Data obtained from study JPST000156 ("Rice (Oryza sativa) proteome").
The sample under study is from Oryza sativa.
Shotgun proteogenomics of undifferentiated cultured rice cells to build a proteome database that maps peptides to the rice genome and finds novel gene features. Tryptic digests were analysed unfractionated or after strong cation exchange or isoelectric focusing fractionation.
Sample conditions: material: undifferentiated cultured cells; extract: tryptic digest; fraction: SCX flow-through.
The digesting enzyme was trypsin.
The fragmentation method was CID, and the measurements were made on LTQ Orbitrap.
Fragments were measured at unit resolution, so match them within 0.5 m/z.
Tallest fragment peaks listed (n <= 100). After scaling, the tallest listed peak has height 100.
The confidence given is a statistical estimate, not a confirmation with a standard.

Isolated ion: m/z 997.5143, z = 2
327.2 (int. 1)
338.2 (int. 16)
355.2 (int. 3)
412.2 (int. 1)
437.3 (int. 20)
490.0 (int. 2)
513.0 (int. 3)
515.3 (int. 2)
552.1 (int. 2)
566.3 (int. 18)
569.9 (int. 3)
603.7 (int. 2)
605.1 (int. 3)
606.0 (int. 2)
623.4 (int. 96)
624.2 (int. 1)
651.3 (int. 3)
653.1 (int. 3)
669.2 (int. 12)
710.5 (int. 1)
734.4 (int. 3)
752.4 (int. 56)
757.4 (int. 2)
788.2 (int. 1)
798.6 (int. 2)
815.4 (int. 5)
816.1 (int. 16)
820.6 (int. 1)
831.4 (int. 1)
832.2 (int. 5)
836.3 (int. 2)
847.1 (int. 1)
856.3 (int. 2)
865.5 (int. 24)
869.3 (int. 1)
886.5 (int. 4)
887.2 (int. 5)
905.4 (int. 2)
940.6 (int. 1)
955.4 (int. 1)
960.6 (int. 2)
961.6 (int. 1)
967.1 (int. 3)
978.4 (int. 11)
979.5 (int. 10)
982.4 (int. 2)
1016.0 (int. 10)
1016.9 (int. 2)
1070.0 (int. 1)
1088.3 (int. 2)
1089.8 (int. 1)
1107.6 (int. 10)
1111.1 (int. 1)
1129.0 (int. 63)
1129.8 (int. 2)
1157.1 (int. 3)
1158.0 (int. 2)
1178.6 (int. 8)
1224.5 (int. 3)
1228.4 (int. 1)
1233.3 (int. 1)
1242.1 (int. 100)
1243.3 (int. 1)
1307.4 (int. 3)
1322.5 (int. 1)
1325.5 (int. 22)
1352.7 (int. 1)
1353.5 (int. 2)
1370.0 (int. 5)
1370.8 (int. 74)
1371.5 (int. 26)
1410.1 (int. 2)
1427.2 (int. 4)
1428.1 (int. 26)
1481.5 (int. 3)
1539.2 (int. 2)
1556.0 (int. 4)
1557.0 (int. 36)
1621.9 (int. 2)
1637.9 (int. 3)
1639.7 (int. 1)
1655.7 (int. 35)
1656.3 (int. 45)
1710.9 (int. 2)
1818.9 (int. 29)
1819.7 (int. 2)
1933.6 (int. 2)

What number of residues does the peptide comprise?
It has 19 residues.

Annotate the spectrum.
338.2: y(2) +YR; 437.3: y(3) +V; 566.3: y(4) +E; 623.4: y(5) +G; 752.4: y(6) +E; 865.5: y(7) +L; 978.4: y(8) +I; 1107.6: y(9) +E; 1178.6: y(10) +A; 1325.5: y(11) +F; 856.3: y(16)²⁺; 905.4: y(17)²⁺ +V; 355.2: b(4); 669.2: b(8); 1371.5: b(14); 734.4: y(6)-H2O; 651.3: b(8)-H2O; 798.6: b(9)-H2O; 1224.5: b(13)-H2O; 624.2: y(5) M+1

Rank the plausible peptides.
[Acetyl]-AAVAGTGVFAEILEGEVYR - very high, 99%

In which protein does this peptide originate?
NADP-dependent glyceraldehyde-3-phosphate dehydrogenase (Os08g0440800, Q6Z9G0), residues 2 to 20.

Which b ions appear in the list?
b4, b8 and b14.

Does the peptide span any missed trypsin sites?
Zero missed sites.